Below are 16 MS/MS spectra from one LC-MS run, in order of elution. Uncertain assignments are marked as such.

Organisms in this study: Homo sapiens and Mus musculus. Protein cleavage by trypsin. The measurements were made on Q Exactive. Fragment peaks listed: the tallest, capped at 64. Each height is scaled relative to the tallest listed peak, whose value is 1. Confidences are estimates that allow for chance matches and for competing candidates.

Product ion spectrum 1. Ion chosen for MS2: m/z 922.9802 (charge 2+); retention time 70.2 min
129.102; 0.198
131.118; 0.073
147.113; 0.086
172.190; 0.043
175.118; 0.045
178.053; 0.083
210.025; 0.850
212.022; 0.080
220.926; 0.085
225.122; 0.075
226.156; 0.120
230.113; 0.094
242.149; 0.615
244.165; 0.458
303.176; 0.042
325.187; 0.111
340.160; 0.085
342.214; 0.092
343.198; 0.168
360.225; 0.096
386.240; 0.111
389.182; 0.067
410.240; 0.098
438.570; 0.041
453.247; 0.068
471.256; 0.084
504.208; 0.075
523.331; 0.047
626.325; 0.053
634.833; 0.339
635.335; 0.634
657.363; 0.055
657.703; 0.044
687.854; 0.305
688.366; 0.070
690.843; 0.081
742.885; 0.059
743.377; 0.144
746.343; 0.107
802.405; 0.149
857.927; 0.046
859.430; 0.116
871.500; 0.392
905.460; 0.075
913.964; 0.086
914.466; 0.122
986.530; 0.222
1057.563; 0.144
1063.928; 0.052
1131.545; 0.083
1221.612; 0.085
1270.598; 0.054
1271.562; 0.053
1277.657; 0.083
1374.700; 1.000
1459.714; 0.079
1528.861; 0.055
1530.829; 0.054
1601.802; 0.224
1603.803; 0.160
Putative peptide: IQTQPGYAN[+0.9840]TLRDAAPK - 0.99
Mods: deamidation on N9
Neutral mass: 1843.946 Da
Residues whose order the peaks leave open: I1-Q2, G6-Y7, T10-L11, R12-D13
What each peak is: y1-H2O+ 129.102; y1+ 147.113; b2-NH3+ 225.122; y2-H2O+ 226.156; int QT 230.113; b2+ 242.149; y2+ 244.165; b3-H2O+ 325.187; b3+ 343.198; y4+ 386.240; int PGYA 389.182; b4-H2O+ 453.247; b4+ 471.256; int PGYAN[+0.9840] 504.208; y6+ 657.363; y13++ 687.854; y14-H2O++ 742.885; y14-NH3++ 743.377; y15++ 802.405; y16-NH3++ 857.927; b8+ 859.430; y8+ 871.500; precursor-H2O++ 913.964; precursor-NH3++ 914.466; y9+ 986.530; y10+ 1057.563; y12+ 1277.657; y13+ 1374.700; b13+ 1459.714; b15+ 1601.802; y15+ 1603.803

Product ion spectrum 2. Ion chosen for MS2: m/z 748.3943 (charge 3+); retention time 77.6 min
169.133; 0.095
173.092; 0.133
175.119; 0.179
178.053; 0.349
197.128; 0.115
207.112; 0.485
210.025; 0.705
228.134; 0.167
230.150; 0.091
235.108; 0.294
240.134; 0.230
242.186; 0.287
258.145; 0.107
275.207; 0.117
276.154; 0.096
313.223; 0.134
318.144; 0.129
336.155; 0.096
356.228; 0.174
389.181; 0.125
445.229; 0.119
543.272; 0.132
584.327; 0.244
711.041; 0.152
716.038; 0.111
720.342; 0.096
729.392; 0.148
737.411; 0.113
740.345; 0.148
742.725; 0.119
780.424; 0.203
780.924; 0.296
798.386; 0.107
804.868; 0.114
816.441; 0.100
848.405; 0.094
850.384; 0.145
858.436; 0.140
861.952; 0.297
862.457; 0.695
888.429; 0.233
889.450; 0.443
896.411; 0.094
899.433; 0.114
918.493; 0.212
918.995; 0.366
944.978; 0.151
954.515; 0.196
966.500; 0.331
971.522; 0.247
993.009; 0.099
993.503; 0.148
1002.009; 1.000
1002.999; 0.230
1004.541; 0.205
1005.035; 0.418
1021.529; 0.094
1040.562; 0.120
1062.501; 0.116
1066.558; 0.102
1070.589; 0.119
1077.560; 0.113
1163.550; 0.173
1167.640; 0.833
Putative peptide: YATALYSAASKQN[+0.9840]KLEQVEK - 0.50; alternatively YATALYSAASKQNKLEQ[+0.9840]VEK - 0.15; alternatively YATALYSAASKQ[+0.9840]NKLEQVEK - 0.10
Same sequence; the site is what is uncertain.
Neutral mass: 2242.161 Da
What each peak is for the leading candidate: a2+ 207.112; b2+ 235.108; y2-H2O+ 258.145; y2+ 276.154; b3-H2O+ 318.144; b3+ 336.155; b4-H2O+ 389.181; y13++ 737.411; precursor-NH3+++ 742.725; y14++ 780.924; b16-H2O++ 861.952; y15++ 862.457; y16++ 918.995; y17++ 954.515; y8-NH3+ 971.522; y18++ 1005.035; y19++ 1040.562

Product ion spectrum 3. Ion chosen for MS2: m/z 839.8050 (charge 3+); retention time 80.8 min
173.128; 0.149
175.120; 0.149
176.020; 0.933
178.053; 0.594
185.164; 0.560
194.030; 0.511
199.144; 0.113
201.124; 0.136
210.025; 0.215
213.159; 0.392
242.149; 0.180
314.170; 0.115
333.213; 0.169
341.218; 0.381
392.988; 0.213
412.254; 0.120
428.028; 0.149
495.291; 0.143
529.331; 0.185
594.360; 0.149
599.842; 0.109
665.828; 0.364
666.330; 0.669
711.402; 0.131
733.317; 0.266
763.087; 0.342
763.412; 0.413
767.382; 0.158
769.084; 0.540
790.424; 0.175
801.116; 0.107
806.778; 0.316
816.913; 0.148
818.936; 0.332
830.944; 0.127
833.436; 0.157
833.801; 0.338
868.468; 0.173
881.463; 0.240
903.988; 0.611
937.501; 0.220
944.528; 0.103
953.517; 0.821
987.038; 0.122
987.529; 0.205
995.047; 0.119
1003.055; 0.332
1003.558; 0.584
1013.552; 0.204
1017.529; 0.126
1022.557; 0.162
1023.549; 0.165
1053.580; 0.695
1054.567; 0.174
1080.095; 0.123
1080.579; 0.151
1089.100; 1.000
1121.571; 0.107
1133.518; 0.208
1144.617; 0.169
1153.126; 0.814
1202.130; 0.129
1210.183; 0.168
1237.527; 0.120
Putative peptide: not identified
Neutral mass: 2516.393 Da

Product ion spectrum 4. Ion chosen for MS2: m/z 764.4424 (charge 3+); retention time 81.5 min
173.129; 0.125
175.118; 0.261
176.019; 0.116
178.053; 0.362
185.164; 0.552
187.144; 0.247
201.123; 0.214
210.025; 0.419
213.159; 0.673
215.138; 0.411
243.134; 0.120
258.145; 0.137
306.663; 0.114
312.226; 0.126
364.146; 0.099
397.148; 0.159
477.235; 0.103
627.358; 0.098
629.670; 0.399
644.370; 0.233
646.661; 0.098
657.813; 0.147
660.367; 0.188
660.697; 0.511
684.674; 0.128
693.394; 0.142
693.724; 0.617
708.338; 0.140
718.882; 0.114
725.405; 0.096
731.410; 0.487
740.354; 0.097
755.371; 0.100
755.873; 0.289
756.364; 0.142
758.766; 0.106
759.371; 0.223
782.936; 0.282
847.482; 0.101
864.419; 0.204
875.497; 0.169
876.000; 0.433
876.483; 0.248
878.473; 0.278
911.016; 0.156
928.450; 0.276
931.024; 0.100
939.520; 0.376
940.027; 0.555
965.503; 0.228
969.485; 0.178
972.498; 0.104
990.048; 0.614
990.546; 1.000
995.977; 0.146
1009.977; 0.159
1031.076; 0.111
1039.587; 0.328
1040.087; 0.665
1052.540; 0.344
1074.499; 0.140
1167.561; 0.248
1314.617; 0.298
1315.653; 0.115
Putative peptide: VLVTGAGKGIGRGTVQALHATGAR at M+1 - 0.90
Mods: none
Neutral mass: 2290.305 Da (M+1 peak)
Residues whose order the peaks leave open: V1-L2, G7-K8, G9-A17, H19-A23
What each peak is: y1+ 175.118; a2+ 185.164; b2+ 213.159; int VTG 258.145; y6++ 306.663; b3+ 312.226; y13-H2O++ 660.367; y22+++ 693.394; y22+++ 13C 693.724; y7+ 725.405; y16++ 782.936; y18++ 875.497; y18++ 13C 876.000; y19++ 911.016; y20-NH3++ 931.024; y20++ 939.520; y20++ 13C 940.027; y21++ 990.048; y21++ 13C 990.546; y22-NH3++ 1031.076; y22++ 1039.587; y22++ 13C 1040.087

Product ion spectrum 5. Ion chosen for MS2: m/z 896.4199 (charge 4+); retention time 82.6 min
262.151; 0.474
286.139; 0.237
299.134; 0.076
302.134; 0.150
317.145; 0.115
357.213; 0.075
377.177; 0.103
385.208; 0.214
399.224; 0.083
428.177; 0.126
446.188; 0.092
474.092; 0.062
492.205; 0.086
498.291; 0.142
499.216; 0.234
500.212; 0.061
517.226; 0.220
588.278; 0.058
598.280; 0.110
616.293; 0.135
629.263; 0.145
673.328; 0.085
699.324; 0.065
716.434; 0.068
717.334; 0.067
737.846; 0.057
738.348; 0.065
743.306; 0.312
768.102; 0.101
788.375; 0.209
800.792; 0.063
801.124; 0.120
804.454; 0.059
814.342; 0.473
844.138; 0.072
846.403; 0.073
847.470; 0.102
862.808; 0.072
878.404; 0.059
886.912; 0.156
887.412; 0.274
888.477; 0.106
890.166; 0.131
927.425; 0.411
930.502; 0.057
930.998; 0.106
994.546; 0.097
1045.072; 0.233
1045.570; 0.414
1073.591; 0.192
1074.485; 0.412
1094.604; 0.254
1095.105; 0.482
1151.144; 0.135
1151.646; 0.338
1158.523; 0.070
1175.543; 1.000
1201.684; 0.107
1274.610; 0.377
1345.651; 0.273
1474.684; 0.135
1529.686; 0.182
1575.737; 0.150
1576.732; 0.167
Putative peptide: unknown
Neutral mass: 3581.650 Da

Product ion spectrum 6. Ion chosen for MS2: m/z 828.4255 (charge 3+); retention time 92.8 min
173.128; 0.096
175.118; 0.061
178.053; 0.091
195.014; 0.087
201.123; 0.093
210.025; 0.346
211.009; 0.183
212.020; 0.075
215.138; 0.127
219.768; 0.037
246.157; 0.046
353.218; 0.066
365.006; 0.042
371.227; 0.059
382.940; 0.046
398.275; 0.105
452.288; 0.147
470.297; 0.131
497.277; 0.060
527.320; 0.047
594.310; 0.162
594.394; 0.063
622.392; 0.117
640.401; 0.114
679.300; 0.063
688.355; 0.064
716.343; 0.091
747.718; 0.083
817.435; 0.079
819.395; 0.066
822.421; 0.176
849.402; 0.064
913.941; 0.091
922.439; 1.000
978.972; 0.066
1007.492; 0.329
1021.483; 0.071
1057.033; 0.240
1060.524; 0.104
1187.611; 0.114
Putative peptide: ELKVGIPVTDEN[+0.9840]GNRLGESANAAK - 0.90
Mods: deamidation on N12
Neutral mass: 2482.255 Da
Residues whose order the peaks leave open: E1-L2, P7-D10, E11-N12, G13-K24
What each peak is: y2-NH3+ 201.123; a2+ 215.138; b3-H2O+ 353.218; b3+ 371.227; int LKVG 398.275; b4-H2O+ 452.288; b4+ 470.297; b5+ 527.320; y12++ 594.310; b6-H2O+ 622.392; b6+ 640.401; y14++ 716.343; y22+++ 747.718; precursor-H2O+++ 822.421; y18++ 922.439; y19++ 978.972; y20++ 1007.492; y21++ 1057.033; y12+ 1187.611

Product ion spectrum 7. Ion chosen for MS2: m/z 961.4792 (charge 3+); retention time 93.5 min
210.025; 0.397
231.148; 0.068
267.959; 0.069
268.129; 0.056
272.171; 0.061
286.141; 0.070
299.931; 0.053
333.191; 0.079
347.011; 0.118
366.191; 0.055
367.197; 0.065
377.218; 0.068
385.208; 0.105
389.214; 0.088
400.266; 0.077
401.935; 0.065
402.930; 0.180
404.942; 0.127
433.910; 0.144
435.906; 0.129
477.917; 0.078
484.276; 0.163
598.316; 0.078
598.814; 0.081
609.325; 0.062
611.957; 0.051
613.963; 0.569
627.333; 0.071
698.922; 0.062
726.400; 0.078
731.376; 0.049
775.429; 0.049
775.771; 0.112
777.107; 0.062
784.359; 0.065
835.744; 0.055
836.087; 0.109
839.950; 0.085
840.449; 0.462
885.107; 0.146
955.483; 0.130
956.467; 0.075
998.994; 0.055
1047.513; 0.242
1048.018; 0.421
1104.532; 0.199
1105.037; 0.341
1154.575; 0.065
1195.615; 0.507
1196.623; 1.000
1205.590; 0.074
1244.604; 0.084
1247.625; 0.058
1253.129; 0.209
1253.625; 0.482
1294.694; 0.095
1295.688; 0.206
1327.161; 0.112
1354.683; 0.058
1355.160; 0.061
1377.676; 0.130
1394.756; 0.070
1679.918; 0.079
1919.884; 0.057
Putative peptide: KTFPTVN[+0.9840]PTTGEVIGHVAEGDRADVDR - 0.75
Neutral mass: 2881.416 Da
What each peak is: int GEV-H2O 268.129; int GEV 286.141; y6++ 366.191; b3+ 377.218; y3+ 389.214; y6+ 731.376; y25+++ 885.107; precursor-H2O+++ 955.483; y19++ 998.994; y20++ 1047.513; y20++ 13C 1048.018; y21++ 1105.037; b22++ 1154.575; y24-H2O++ 1244.604; b24++ 1247.625; y24++ 1253.625; y25++ 1327.161; b26++ 1354.683; y26++ 1377.676

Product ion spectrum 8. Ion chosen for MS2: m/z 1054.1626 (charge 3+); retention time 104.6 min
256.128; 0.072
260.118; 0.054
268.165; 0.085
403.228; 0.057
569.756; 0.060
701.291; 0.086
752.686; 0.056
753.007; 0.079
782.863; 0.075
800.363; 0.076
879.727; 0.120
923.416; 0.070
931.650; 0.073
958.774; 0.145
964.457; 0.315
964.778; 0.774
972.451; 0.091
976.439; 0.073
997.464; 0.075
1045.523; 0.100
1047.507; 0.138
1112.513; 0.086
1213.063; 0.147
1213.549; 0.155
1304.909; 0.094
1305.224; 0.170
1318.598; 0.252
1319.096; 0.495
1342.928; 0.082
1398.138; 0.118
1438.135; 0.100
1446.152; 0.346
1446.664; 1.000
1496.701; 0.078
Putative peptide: APVPGTPDSLSSGSSRDVQGTDASLDEELDR at M+2 - 0.50; alternatively APVPGTPDSLSSGSSRDVQ[+0.9840]GTDASLDEELDR at M+1 - 0.10
The extra dalton could be deamidation or an isotope peak.
Neutral mass: 3159.466 Da (M+2 peak)
What each peak is for the leading candidate: b3+ 268.165; y3+ 403.228; y8+ 976.439; y29+++ 997.464; y9+ 1047.507; y21++ 1112.513; y25++ 1318.598; y25++ 13C 1319.096; y28++ 1446.152; y28++ 13C 1446.664

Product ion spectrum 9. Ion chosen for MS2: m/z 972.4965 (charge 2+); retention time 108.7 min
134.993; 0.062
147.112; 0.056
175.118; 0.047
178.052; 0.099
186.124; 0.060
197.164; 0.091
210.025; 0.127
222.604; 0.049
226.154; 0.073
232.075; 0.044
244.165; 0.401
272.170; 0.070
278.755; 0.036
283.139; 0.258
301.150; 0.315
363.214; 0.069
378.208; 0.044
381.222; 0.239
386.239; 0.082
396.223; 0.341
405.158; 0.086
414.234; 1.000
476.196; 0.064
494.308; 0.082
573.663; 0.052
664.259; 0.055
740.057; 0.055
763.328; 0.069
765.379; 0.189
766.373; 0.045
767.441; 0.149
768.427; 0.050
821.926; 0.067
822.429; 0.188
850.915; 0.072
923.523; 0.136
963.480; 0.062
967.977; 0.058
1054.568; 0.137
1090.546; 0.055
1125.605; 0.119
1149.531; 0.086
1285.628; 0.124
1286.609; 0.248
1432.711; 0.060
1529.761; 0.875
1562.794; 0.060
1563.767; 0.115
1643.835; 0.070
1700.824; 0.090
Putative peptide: DGKLPFC[+57.0215]AMGVSSVIHPK at M+1 - 0.99
Mods: carbamidomethylation on C7
Neutral mass: 1942.978 Da (M+1 peak)
Residues whose order the peaks leave open: D1-K3, G10-V11, S12-V14
What each peak is: y1+ 147.112; int GK 186.124; y2-H2O+ 226.154; int C[+57.0215]A 232.075; y2+ 244.165; b3-H2O+ 283.139; b3+ 301.150; y3-H2O+ 363.214; y3+ 381.222; a4+ 386.239; b4-H2O+ 396.223; int PFC[+57.0215] 405.158; b4+ 414.234; int PFC[+57.0215]A 476.196; y4+ 494.308; int PFC[+57.0215]AMG 664.259; y14++ 765.379; y7+ 767.441; y15++ 821.926; y15++ 13C 822.429; y9+ 923.523; precursor-NH3++ 963.480; y10+ 1054.568; y11+ 1125.605; y12+ 1285.628; y13+ 1432.711; y14+ 1529.761

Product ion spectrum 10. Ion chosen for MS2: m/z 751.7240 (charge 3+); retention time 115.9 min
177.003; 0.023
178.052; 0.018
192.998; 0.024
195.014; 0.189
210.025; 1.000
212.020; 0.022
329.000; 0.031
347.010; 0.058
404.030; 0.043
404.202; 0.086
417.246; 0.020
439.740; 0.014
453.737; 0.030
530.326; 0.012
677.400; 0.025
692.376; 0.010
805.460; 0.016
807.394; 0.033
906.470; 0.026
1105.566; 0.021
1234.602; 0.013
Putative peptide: IHSPSGLITSPNWPDKYPSR at M+1 - 0.30
Neutral mass: 2252.150 Da (M+1 peak)
What each peak is: b7+ 692.376; b8+ 805.460

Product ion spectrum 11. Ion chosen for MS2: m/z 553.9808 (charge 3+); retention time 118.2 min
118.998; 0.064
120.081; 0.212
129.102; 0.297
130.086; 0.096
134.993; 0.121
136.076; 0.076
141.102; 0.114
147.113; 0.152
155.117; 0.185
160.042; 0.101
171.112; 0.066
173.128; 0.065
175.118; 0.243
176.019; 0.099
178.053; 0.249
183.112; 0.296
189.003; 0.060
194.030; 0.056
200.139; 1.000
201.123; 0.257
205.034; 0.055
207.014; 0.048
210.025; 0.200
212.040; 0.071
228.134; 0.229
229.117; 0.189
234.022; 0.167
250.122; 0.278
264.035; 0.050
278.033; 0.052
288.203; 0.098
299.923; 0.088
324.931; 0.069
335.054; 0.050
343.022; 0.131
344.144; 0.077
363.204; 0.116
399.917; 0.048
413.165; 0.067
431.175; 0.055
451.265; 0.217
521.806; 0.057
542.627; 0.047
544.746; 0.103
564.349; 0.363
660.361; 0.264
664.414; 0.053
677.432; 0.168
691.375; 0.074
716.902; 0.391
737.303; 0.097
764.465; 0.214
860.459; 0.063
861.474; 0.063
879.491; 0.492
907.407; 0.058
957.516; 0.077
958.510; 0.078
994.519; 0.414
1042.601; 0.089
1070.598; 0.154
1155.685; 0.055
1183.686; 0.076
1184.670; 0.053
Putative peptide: NILGGTVFREPIICK - 0.90
Mods: none
Neutral mass: 1658.921 Da
Residues whose order the peaks leave open: N1-I2, G4-I12
What each peak is: imm(F) 120.081; y1-H2O+ 129.102; y1-NH3+ 130.086; y1+ 147.113; a2+ 200.139; b2+ 228.134; y2+ 250.122; y3+ 363.204; y12++ 660.361; y13++ 716.902

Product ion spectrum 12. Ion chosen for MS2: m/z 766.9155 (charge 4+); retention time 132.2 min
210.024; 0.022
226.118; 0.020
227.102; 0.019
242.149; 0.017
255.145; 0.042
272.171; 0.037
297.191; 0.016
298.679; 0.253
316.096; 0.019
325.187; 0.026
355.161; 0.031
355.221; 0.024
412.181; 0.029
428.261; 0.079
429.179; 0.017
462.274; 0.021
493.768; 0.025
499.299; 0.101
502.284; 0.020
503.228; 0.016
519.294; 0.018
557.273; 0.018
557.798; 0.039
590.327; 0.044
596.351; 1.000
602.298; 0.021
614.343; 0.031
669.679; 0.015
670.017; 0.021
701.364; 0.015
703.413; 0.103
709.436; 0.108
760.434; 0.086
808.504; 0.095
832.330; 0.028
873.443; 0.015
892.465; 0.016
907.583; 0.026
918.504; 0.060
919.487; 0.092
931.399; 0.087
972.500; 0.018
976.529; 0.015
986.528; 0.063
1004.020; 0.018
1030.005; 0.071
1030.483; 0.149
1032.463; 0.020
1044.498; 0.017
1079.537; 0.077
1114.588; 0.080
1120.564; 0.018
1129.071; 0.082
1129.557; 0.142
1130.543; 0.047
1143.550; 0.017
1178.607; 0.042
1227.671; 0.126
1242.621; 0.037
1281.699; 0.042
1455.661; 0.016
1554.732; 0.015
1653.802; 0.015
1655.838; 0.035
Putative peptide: AAVKGYLGPEQLPDCLKGCDVVVIPAGVPR - 0.99
Mods: none
Neutral mass: 3063.633 Da
Residues whose order the peaks leave open: A1-V3, K4-Y6, P9-E10, P13-L16, G18-D20, G27-V28, P29-R30
What each peak is: int PAG 226.118; int PE 227.102; b3+ 242.149; y2-NH3+ 255.145; y2+ 272.171; y6++ 298.679; int PDC 316.096; int PAGV 325.187; int PEQ 355.161; y7++ 355.221; int GPEQ 412.181; y4+ 428.261; int LPDC 429.179; int KGYL 462.274; b10++ 493.768; y5+ 499.299; int PDCLK 557.273; b11++ 557.798; b6+ 590.327; y6+ 596.351; b12++ 614.343; b7+ 703.413; y7+ 709.436; b8+ 760.434; y8+ 808.504; y18++ 919.487; b10+ 986.528; b20++ 1030.005; b21++ 1079.537; b11+ 1114.588; b22-NH3++ 1120.564; b22++ 1129.071; b23++ 1178.607; b12+ 1227.671; y13+ 1281.699; b16+ 1655.838

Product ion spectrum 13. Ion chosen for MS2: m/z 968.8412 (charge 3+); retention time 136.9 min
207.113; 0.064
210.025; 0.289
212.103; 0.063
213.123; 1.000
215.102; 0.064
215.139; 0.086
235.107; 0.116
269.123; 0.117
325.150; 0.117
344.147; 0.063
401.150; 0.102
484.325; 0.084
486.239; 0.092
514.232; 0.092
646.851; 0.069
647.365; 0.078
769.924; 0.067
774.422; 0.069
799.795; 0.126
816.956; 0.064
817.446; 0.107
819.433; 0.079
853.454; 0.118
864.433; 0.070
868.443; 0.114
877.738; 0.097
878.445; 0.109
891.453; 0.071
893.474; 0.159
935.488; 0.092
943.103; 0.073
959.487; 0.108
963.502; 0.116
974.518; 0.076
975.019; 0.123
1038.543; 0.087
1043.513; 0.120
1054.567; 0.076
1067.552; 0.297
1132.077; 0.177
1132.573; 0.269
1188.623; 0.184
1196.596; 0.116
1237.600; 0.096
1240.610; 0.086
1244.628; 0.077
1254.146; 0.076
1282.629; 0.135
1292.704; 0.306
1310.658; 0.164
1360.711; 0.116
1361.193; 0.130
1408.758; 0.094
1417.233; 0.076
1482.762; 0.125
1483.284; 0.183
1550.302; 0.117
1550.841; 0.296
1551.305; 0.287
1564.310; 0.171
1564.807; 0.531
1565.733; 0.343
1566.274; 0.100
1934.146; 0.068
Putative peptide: ALVDELEWEIAQVDPKKTIQMGSFR at M+1 - 0.90
Mods: none
Neutral mass: 2903.502 Da (M+1 peak)
Residues whose order the peaks leave open: A1-V3, D4-E5, E7-W8, E9-I10, A11-D14, P15-K16, K17-R25
What each peak is: y11++ 646.851; y15++ 853.454; y17++ 974.518; y17++ 13C 975.019; y9+ 1067.552; y19++ 1132.077; y19++ 13C 1132.573; y20++ 1188.623; y21-NH3++ 1244.628; y11+ 1292.704; y22++ 1310.658

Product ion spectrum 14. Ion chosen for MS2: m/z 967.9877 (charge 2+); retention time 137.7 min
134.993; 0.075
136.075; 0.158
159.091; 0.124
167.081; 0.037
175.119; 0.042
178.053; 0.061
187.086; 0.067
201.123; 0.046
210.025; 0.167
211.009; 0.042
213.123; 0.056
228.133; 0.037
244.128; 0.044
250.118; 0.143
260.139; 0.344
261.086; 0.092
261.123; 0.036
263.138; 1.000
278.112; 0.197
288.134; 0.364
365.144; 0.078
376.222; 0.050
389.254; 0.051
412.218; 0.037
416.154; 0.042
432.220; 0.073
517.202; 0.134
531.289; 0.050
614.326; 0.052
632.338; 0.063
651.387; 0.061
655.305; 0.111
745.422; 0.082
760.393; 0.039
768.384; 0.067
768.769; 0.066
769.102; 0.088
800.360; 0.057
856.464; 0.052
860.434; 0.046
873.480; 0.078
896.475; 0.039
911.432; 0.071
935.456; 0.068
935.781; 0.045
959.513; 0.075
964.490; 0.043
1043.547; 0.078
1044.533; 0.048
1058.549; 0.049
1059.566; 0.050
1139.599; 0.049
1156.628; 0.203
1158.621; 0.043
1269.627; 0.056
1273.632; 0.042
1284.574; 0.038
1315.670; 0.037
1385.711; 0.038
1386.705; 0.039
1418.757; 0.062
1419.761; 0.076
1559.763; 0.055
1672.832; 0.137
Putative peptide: TWNDPSVQQDIKFLPF - 0.70
Neutral mass: 1933.961 Da
What each peak is: imm(W) 159.091; int VQ 228.133; a2+ 260.139; y2+ 263.138; b2+ 288.134; y3+ 376.222; int IKF 389.254; int PSVQ 412.218; int WND 416.154; b4+ 517.202; y5+ 651.387; int PSVQQD 655.305; b7+ 800.360; b11+ 1284.574; y12+ 1418.757; y12+ 13C 1419.761; b13+ 1559.763; b14+ 1672.832

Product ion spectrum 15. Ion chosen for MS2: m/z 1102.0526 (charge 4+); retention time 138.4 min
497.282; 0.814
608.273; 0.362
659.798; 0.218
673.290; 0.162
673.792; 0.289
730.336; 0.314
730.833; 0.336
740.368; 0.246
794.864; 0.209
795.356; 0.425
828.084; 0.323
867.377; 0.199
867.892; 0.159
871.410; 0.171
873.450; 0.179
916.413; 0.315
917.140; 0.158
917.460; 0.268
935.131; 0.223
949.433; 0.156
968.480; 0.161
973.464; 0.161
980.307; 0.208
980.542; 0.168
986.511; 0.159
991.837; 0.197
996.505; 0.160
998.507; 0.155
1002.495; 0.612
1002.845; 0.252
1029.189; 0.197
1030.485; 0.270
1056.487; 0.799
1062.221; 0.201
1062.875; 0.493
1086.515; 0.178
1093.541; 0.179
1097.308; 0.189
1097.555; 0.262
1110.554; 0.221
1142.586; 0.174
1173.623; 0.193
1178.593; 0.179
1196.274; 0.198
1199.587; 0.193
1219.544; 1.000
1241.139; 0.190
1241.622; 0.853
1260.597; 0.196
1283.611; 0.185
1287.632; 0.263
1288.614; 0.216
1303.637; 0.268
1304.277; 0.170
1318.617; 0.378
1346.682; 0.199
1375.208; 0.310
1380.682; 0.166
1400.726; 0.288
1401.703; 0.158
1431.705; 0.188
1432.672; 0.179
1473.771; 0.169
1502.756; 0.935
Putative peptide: DGIEPGHIPGTVN[+0.9840]IPFTDFLSQEGLEKSPEEIRHLFQEK - 0.45; alternatively DGIEPGHIPGTVNIPFTDFLSQEGLEKSPEEIRHLFQEK at M+1 - 0.05
The extra dalton could be deamidation or an isotope peak.
Neutral mass: 4404.181 Da
What each peak is for the leading candidate: b10+ 973.464; precursor-H2O++++ 1097.555; y19++ 1142.586; y31+++ 1196.274; b13+ 1288.614; y23++ 1380.682; b14+ 1401.703; y25++ 1502.756

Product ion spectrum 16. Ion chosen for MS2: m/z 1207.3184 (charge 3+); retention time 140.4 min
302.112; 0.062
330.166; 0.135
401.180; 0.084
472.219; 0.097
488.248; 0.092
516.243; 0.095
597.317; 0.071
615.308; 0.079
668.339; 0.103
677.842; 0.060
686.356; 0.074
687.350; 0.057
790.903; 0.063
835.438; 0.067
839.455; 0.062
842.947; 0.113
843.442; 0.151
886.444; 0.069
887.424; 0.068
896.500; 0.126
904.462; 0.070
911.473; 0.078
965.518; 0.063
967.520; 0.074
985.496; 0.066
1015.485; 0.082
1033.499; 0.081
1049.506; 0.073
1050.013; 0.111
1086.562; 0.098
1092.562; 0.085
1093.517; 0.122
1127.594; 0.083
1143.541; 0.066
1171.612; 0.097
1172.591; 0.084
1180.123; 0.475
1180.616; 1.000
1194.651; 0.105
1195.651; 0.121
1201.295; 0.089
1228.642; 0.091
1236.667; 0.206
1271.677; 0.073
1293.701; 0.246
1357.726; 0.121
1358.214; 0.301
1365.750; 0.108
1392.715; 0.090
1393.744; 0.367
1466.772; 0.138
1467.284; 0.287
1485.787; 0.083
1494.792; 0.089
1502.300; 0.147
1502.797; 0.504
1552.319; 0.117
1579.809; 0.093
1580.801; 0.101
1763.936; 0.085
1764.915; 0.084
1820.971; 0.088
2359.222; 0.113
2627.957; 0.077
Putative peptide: TIDWVAFAEIIPQNQKAIASSLKSWNETLTSR at M+2 - 0.50; alternatively TIDWVAFAEIIPQN[+0.9840]QKAIASSLKSWNETLTSR at M+1 - 0.25; alternatively TIDWVAFAEIIPQNQ[+0.9840]KAIASSLKSWNETLTSR at M+1 - 0.05; alternatively TIDWVAFAEIIPQ[+0.9840]NQKAIASSLKSWNETLTSR at M+1 - 0.05
The extra dalton could be deamidation or an isotope peak.
Neutral mass: 3618.933 Da (M+2 peak)
What each peak is for the leading candidate: b3+ 330.166; int DWV 401.180; int DWVA 472.219; a4+ 488.248; b4+ 516.243; b5+ 615.308; b6-H2O+ 668.339; b6+ 686.356; b8-H2O+ 886.444; b8+ 904.462; b9-H2O+ 1015.485; b9+ 1033.499; y9+ 1093.517; y21-NH3++ 1171.612; y21++ 1180.123; y21++ 13C 1180.616; y22++ 1236.667; y24++ 1357.726; y26++ 1466.772; y26++ 13C 1467.284; y27++ 1502.300; y27++ 13C 1502.797; y14+ 1579.809; b14-H2O+ 1580.801; y16+ 1763.936; y21+ 2359.222